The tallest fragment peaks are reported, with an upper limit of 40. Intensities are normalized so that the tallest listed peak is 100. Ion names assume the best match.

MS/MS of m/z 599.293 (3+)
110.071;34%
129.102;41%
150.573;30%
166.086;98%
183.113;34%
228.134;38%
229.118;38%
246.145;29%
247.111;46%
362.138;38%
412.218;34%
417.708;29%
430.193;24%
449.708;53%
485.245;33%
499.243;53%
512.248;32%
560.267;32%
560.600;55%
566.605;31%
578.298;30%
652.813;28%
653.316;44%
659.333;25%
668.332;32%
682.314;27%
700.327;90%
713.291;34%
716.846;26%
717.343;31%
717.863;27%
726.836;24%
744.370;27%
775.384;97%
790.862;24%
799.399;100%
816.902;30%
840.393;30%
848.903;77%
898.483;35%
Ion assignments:
mz,ion
246.145,y2
512.248,y4
700.327,y6
799.399,y7
668.332,y12²⁺
775.384,y14²⁺
848.903,y15²⁺
247.111,b2
362.138,b3
713.291,b6
449.708,b8²⁺
499.243,b9²⁺
228.134,y2-H2O
229.118,y2-NH3
682.314,y6-H2O
659.333,y12-H2O²⁺
816.902,y15-CH4SO²⁺
840.393,y15-NH3²⁺
183.113,b2-CH4SO
110.071,imm(H)
Candidate: VM(+15.99)DVHDGKVVSTHEQV (prob. 0.99)
Mods: oxidation on M2
Elemental formula: C75H122N22O27S
Theoretical neutral mass: 1794.8570 Da
Source protein: Keratin, type I cytoskeletal 14 (KRT14, P02533)
Order not shown by the fragments: H5-D6, G7-K8, S11-T12, H13-E14, Q15-V16

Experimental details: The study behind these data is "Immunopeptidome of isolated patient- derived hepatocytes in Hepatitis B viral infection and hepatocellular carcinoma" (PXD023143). Sample origin: Homo sapiens. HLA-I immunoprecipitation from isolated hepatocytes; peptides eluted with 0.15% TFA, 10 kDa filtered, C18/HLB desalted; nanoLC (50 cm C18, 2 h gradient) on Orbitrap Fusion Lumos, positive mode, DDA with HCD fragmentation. The sample: extract: HLA-I bound peptides (immunoprecipitation). The workflow contained no protease digestion step. The measurements used Orbitrap Fusion Lumos as the mass spectrometer and HCD for fragmentation.